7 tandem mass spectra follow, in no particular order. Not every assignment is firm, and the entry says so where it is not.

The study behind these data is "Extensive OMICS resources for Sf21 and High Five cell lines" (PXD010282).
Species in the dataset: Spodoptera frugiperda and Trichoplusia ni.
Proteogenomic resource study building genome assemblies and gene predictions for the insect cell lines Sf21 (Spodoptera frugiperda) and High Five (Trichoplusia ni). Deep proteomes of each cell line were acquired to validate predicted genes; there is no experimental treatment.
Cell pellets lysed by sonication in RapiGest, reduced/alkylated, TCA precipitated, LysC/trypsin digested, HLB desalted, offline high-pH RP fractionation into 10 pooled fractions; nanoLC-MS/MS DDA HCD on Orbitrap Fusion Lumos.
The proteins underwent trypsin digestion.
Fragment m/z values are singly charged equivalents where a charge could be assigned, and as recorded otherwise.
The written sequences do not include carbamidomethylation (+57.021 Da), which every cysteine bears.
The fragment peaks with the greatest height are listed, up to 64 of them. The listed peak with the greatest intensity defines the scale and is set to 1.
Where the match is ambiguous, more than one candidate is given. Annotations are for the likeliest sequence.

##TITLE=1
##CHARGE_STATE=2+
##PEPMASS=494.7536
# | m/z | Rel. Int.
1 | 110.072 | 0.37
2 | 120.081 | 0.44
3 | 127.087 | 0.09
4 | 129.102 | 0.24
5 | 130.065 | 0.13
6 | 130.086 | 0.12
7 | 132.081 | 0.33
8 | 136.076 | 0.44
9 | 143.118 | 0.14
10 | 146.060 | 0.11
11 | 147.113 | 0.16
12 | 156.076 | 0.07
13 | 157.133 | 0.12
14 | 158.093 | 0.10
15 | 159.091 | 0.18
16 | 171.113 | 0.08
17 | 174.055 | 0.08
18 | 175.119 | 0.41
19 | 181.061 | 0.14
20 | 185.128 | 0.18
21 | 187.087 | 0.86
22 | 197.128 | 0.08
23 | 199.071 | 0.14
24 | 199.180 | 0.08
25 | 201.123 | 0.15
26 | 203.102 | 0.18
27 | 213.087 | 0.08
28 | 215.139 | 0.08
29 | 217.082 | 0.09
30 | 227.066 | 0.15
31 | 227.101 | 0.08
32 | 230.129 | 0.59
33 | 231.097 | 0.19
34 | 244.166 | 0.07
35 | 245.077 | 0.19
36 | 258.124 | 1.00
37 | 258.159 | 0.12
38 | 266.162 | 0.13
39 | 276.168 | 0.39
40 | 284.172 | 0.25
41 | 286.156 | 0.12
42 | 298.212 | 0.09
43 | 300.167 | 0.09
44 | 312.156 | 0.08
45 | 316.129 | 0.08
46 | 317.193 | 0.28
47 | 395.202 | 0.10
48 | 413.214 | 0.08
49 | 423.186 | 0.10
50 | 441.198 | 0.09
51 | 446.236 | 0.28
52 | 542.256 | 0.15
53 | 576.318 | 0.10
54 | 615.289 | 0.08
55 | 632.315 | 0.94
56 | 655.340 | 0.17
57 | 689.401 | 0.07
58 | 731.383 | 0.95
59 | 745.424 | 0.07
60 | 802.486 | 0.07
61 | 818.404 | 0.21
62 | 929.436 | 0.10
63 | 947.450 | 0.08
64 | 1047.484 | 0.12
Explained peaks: b2 at 258.124, y6 at 731.383, y5 at 632.315, a2 at 230.129, y1 at 175.119, y4 at 446.236, y3 at 317.193, immonium W at 159.091, y1-NH3 at 158.093, y3-NH3 at 300.167, y5-NH3 at 615.289
Proposed peptides:
1) AWVWEAAR 0.99
Cleavages seen: 5 of 7

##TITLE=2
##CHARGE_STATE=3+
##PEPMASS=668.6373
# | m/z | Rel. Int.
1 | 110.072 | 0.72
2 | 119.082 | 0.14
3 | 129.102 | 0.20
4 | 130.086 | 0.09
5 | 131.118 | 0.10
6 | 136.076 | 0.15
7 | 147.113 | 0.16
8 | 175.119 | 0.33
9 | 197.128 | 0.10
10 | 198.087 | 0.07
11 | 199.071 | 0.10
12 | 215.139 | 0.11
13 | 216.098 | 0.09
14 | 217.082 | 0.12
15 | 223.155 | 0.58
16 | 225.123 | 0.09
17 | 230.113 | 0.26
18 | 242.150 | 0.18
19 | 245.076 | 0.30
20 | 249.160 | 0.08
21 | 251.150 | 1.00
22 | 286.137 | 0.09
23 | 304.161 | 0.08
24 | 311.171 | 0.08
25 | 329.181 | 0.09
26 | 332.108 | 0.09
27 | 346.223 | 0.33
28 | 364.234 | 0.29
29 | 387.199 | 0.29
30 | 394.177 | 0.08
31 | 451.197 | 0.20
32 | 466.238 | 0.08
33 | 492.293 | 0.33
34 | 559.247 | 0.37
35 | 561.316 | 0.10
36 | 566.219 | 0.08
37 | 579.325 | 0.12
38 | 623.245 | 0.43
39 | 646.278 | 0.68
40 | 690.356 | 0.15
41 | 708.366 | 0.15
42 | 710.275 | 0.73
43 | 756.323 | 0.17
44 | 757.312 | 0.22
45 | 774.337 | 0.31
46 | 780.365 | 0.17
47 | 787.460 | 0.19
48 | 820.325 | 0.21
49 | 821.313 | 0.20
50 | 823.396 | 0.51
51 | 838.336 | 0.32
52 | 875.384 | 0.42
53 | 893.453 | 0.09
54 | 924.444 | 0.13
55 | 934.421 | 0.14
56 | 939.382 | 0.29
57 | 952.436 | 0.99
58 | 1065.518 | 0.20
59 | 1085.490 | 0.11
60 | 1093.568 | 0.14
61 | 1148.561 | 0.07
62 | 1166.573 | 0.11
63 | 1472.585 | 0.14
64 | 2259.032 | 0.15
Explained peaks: b2 at 251.150, b8 at 952.436, y6 at 710.275, immonium H at 110.072, y6-CH4SO at 646.278, a2 at 223.155, b7 at 823.396, y5 at 623.245, y8-CH4SO at 875.384, y5-CH4SO at 559.247, y1 at 175.119, b4 at 492.293, b3-H2O at 346.223, y7 at 838.336, y7-CH4SO at 774.337, int ED at 245.076, b3 at 364.234, y3-CH4SO at 387.199, y8 at 939.382, int TQ at 230.113, y7-H2O at 820.325, y7-NH3 at 821.313, y3 at 451.197, b9 at 1065.518, int IQ at 242.150, b6-H2O at 690.356, b6 at 708.366, b8-H2O at 934.421, a8 at 924.444, b5 at 579.325, int SE at 217.082, b10 at 1166.573, int LT at 215.139, int LT-H2O at 197.128, int SE-H2O at 199.071, b5-H2O at 561.316, int IQS at 329.181, int QS at 216.098, int SED at 332.108, y2 at 304.161, y4 at 566.219, int IQS-H2O at 311.171, b10-H2O at 1148.561, int QS-H2O at 198.087
Proposed peptides:
1) HLIQSEDELTQSGDM(+15.99)ER 0.99
Cleavages seen: 15 of 16

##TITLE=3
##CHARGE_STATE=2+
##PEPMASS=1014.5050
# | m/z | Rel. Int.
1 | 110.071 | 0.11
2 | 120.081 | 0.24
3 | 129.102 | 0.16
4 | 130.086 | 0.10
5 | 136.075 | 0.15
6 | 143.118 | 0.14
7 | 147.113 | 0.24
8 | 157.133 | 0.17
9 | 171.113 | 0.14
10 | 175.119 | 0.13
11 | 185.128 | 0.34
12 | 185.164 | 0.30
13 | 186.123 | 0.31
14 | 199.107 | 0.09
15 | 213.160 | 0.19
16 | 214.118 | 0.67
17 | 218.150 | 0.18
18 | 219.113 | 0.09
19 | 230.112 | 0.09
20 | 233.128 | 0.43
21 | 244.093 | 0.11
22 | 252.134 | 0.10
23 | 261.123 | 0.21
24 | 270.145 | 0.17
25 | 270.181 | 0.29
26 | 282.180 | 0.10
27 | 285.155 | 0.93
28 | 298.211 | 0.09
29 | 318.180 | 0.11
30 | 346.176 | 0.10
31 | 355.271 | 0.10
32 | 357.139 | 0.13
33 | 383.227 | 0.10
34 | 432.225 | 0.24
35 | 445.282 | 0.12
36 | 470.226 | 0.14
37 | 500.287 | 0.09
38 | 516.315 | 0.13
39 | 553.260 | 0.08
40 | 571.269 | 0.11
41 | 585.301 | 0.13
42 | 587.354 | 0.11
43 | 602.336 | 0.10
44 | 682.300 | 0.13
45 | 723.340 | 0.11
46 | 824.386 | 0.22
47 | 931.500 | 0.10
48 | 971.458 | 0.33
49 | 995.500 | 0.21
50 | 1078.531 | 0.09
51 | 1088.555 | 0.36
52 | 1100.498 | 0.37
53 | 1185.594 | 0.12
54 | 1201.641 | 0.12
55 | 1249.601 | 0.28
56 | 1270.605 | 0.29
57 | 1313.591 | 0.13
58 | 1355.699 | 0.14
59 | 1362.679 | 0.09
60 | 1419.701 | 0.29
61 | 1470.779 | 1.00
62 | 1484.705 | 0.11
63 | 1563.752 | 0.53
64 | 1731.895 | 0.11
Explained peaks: b3 at 285.155, b2 at 214.118, a2 at 186.123, y15-CH4SO at 1419.701, y13-CH4SO at 1249.601, y1 at 147.113, immonium F at 120.081, b4 at 432.225, y10 at 995.500, y2 at 218.150, y1-H2O at 129.102, b6-NH3 at 585.301, y5 at 516.315, y13 at 1313.591, y4 at 445.282, int VAF at 318.180, y6 at 587.354, y1-NH3 at 130.086, y10-CH4SO at 931.500, b6 at 602.336, y14-CH4SO at 1362.679, y11-CH4SO at 1078.531
Proposed peptides:
1) NVAFLGLGNM(+15.99)GGFM(+15.99)AANLAK 0.50
2) NVAFLGLGNM(+15.99)GGFM(+15.99)AANIAK 0.50
Mass alone cannot separate the I and L versions.

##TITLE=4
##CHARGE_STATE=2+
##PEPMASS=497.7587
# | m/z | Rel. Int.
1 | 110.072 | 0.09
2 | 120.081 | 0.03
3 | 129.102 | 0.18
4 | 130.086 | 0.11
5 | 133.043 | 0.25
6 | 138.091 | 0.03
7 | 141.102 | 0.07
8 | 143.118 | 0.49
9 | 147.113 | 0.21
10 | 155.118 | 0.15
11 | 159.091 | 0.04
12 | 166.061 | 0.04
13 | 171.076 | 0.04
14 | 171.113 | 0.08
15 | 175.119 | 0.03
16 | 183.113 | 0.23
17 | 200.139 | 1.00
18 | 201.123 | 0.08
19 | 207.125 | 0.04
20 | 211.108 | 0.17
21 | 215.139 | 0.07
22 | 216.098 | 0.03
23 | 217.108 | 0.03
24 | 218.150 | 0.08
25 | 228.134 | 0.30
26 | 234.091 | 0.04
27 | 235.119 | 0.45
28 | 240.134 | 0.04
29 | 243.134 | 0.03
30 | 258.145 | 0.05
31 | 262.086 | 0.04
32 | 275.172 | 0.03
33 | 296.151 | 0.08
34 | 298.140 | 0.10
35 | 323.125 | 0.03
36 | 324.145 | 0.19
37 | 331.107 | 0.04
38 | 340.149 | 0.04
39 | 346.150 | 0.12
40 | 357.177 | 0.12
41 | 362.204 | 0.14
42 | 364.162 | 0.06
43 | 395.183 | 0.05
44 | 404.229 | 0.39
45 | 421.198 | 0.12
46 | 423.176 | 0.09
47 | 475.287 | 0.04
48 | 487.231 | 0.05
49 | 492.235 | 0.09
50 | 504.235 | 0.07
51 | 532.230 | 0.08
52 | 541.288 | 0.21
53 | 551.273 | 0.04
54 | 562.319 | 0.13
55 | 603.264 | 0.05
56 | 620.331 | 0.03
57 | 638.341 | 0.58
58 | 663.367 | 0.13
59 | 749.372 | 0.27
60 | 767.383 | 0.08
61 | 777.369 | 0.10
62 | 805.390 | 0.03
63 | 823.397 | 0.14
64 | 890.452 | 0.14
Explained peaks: a2 at 200.139, y5 at 638.341, int PH at 235.119, y3 at 404.229, b2 at 228.134, y6-H2O at 749.372, y4 at 541.288, y1 at 147.113, int HW at 324.145, y1-H2O at 129.102, b2-NH3 at 211.108, b3 at 357.177, int PHW at 421.198, int EPH-H2O at 346.150, y1-NH3 at 130.086, b6 at 777.369, immonium H at 110.072, int PHWA at 492.235, b5++ at 296.151, y2 at 218.150, y2-NH3 at 201.123, y6 at 767.383, int LE-CO at 215.139, int EPH at 364.162, int HWA at 395.183, int PH-CO at 207.125, immonium W at 159.091, b3-NH3 at 340.149, int LE at 243.134
Proposed peptides:
1) NLEPHWAK 0.99
Cleavages seen: 6 of 7

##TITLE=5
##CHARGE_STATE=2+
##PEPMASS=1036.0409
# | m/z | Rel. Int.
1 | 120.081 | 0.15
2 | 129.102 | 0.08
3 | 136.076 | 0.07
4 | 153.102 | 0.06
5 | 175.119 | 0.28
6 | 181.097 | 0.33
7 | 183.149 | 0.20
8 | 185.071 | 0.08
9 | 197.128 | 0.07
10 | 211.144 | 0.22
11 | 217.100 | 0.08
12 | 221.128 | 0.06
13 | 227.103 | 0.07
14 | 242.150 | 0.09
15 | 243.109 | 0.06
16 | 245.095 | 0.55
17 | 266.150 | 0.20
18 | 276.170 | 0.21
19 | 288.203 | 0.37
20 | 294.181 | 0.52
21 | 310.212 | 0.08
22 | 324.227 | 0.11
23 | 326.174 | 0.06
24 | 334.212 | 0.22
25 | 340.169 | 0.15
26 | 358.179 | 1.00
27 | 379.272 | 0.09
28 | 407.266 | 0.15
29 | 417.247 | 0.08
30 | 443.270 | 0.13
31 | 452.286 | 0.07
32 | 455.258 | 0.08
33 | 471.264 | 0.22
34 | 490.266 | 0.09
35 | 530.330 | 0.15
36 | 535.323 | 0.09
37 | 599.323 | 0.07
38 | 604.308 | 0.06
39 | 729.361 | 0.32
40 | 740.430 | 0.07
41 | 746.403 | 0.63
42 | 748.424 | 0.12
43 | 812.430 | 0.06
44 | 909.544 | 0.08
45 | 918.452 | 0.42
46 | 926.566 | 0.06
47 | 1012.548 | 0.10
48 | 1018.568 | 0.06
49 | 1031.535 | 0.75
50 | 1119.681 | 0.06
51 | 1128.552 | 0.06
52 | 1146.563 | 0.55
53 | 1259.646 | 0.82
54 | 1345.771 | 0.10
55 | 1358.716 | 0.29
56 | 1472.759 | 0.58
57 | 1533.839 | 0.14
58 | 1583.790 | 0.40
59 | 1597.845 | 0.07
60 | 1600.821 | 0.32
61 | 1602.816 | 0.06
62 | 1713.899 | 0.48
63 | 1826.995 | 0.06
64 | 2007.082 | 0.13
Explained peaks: b3 at 358.179, y11 at 1259.646, y9 at 1031.535, y6 at 746.403, y13 at 1472.759, y10 at 1146.563, b2 at 245.095, b3-CH4SO at 294.181, y15 at 1713.899, y8 at 918.452, y14-NH3 at 1583.790, y2 at 288.203, b2-CH4SO at 181.097, y14 at 1600.821, y12 at 1358.716, y1 at 175.119, int PI at 211.144, b4 at 471.264, int PI-CO at 183.149, b3-H2O at 340.169, y4 at 530.330, b4-CH4SO at 407.266, a4 at 443.270, int PII at 324.227, b5-CH4SO at 535.323, int IQ at 242.150, int IQNV at 455.258, y3 at 417.247, a2 at 217.100, int PIIQ at 452.286, b5 at 599.323, y16 at 1826.995, b7 at 812.430, y10-H2O at 1128.552, int QN at 243.109
Proposed peptides:
1) M(+15.99)PIIQNVIDLGDSEIELR 0.99
Cleavages seen: 14 of 17

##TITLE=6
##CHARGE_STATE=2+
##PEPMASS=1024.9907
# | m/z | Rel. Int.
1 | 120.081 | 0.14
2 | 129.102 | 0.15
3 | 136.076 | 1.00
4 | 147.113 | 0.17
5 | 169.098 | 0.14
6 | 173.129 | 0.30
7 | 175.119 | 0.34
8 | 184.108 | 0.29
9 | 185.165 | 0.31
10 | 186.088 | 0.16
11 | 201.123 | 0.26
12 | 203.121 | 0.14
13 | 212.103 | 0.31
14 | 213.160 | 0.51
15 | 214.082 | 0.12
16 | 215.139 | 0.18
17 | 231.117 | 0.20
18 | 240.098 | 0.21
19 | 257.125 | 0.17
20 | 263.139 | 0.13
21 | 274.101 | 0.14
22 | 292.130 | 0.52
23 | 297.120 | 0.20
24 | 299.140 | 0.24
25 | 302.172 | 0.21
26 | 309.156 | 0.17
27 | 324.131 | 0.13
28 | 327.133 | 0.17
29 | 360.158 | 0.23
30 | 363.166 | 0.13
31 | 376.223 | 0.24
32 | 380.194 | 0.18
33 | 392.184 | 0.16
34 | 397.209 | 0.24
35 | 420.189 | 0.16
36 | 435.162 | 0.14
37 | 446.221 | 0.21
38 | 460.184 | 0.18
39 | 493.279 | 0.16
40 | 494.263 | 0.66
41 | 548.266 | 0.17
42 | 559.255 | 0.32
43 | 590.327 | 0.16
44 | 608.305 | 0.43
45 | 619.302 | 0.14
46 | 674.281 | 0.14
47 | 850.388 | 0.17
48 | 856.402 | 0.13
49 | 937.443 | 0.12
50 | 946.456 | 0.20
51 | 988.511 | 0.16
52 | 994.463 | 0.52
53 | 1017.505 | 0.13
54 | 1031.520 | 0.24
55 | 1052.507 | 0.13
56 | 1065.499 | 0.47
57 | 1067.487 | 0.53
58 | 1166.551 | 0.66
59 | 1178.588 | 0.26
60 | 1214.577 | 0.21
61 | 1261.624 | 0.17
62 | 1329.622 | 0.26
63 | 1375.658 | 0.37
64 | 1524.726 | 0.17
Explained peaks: immonium Y at 136.076, y9 at 994.463, b2 at 213.160, y10 at 1065.499, y13-CH4SO at 1375.658, y1 at 175.119, a2 at 185.165, y11 at 1178.588, b3 at 376.223, y12-CH4SO at 1261.624, y5 at 590.327, y8 at 937.443
Proposed peptides:
1) IVYYANM(+15.99)LAGSMESNTLR 0.90
Cleavages seen: 8 of 17; Organism: Spodoptera frugiperda

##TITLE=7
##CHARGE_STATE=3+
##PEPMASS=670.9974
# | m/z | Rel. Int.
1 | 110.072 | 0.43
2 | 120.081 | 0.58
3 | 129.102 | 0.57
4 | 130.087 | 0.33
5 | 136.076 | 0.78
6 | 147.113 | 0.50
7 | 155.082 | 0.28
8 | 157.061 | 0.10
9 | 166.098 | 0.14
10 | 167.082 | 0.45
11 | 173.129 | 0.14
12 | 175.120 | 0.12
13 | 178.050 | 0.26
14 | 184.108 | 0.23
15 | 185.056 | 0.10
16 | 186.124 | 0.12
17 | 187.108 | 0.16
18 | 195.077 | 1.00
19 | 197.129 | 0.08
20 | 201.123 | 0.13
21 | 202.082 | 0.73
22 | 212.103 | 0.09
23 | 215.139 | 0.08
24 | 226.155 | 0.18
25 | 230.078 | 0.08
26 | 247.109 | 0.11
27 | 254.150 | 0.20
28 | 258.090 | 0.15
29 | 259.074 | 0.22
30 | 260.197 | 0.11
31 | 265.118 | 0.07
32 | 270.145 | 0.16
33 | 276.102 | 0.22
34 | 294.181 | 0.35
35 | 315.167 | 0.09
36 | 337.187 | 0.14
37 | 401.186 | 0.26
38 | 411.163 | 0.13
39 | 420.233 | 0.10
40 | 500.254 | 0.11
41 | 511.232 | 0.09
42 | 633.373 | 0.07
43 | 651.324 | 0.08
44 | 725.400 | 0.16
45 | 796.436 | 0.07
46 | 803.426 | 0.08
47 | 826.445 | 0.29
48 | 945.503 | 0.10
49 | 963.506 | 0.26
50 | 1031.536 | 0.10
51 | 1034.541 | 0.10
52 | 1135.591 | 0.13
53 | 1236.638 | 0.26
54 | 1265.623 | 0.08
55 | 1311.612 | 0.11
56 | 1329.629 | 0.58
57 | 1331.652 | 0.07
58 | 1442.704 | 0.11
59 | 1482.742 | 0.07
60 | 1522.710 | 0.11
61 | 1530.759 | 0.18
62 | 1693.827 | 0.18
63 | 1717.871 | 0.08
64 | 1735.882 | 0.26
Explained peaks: immonium F at 120.081, y1-H2O at 129.102, y1 at 147.113, immonium H at 110.072, y2 at 294.181, y1-NH3 at 130.087, y7 at 826.445, int M(+15.99)PGV at 401.186, y16 at 1735.882, y11 at 1236.638, y8 at 963.506, b2-NH3 at 259.074, b2 at 276.102, int PGV at 254.150, y6 at 725.400, b2-H2O at 258.090, y10 at 1135.591, int PGVM(+15.99)V at 500.254, y8-H2O at 945.503, y9 at 1034.541, b5-H2O at 511.232, b2-CH4SO at 212.103, y16-H2O at 1717.871, y13 at 1482.742
Proposed peptides:
1) QM(+15.99)PGVM(+15.99)VTTAHTGFNIFK 0.99
Cleavages seen: 10 of 17; Organism: Spodoptera frugiperda